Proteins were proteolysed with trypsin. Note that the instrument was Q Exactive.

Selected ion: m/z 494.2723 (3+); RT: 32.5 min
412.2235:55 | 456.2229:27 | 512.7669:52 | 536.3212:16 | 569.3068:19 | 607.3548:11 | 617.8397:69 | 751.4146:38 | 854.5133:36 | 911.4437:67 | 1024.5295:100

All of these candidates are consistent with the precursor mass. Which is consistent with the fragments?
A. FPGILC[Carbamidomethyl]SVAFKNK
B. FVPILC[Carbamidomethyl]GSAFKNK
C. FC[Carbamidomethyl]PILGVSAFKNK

(B)
Matching b and y ions: 2 for A, 9 for B and 2 for C.

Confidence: almost certain, 99%
Peak annotations: 1024.5295 -> y9, 617.8397 -> y11^2+, 911.4437 -> y8, 412.2235 -> y11^3+, 512.7669 -> y9^2+, 751.4146 -> y7, 456.2229 -> y8^2+, 569.3068 -> y10^2+, 536.3212 -> y4, 607.3548 -> y5